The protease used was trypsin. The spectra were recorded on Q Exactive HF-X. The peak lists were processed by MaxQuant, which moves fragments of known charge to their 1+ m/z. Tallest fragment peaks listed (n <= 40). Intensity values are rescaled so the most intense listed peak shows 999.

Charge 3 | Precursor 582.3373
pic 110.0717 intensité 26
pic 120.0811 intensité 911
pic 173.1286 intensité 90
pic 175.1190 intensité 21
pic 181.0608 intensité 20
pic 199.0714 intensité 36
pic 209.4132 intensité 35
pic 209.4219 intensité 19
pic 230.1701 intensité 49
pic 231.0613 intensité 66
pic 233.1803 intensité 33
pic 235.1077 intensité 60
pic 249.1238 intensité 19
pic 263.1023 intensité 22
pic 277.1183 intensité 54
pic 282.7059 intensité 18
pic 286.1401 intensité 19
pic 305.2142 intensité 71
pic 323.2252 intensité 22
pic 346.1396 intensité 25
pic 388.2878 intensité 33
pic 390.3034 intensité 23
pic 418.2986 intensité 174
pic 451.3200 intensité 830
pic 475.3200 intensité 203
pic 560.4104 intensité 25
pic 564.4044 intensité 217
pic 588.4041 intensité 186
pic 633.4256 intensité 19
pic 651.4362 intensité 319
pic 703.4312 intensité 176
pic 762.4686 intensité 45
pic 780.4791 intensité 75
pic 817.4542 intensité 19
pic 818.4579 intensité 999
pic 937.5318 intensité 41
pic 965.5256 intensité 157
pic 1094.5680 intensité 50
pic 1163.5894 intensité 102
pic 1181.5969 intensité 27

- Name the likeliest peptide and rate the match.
    [+304.2071]-LGLDDFESLK[+304.2071] (prob. 0.99)

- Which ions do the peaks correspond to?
  m/z 451.3200: y1+
m/z 564.4044: y2+
m/z 282.7059: y2++
m/z 651.4362: y3+
m/z 780.4791: y4+
m/z 418.2986: b1+
m/z 475.3200: b2+
m/z 588.4041: b3+
m/z 703.4312: b4+
m/z 818.4579: b5+
m/z 965.5256: b6+
m/z 1094.5680: b7+
m/z 1181.5969: b8+
m/z 633.4256: y3-H2O+
m/z 762.4686: y4-H2O+
m/z 1163.5894: b8-H2O+
m/z 390.3034: a1+
m/z 560.4104: a3+
m/z 937.5318: a6+
m/z 231.0613: internal-DD
m/z 235.1077: internal-DF-CO
m/z 249.1238: internal-FE-CO
m/z 263.1023: internal-DF
m/z 277.1183: internal-FE
m/z 286.1401: internal-GLD
m/z 120.0811: immonium F
m/z 305.2142: cleaved tag

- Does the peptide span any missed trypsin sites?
  Missed sites: 0.

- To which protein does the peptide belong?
  non-specific serine/threonine protein kinase (STK38L, A0A9F5IPM2), residues 123 to 132.

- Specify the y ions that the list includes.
  y1, y2, y3 and y4.

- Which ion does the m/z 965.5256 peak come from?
  Identity of m/z 965.5256: b6+ - the first 6 residues (LGLDDF), charge 1+.